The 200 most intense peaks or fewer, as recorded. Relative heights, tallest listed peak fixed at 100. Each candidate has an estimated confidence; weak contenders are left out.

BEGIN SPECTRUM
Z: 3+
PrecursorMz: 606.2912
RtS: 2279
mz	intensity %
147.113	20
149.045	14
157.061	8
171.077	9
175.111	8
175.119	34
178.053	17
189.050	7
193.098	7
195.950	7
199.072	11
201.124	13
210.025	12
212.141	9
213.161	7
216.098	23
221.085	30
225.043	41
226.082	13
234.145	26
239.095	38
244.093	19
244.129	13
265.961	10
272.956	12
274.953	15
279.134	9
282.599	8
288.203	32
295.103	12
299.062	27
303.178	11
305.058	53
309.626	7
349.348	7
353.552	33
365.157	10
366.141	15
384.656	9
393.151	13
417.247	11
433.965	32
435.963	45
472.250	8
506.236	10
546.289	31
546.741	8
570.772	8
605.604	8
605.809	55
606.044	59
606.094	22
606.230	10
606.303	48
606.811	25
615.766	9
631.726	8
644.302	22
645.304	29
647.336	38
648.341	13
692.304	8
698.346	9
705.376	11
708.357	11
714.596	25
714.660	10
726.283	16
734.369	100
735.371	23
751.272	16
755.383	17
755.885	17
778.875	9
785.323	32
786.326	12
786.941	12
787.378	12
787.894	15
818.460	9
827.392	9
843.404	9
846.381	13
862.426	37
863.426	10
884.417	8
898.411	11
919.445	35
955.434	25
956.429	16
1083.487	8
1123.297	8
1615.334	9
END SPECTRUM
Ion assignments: y1 +R = 175.119; y2 +I = 288.203; y3 +E = 417.247; y4 +E = 546.289; y5 +T = 647.336; y6 +S = 734.369; y7 +Q = 862.426; y8 +G = 919.445; y13++ = 787.378; b2 +NE = 244.093; b6 = 785.323; b7 +L = 898.411; b8 +G = 955.434; b9 +Q = 1083.487; y13-CH4SO++ = 755.383; y13-NH3++ = 778.875; y14-NH3++ = 843.404; b2-H2O = 226.082; b6-NH3++ = 384.656; b12-NH3++ = 692.304; a2 = 216.098; y5 isotope = 648.341; y6 isotope = 735.371; y13-CH4SO++ isotope = 755.885; b6 isotope = 786.326; y7 isotope = 863.426; b8 isotope = 956.429
Rank 1: NEVH(cam)TM(ox)LGQSTEEIR, probability 70%
Precursor neutral mass: 1815.852 Da

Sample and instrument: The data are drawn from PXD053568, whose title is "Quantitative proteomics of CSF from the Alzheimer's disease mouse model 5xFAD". The specimen is from Mus musculus. Experimental condition: material: cerebrospinal fluid. Digestion was done with trypsin. Mass spectrometer Q Exactive HF, fragmentation HCD.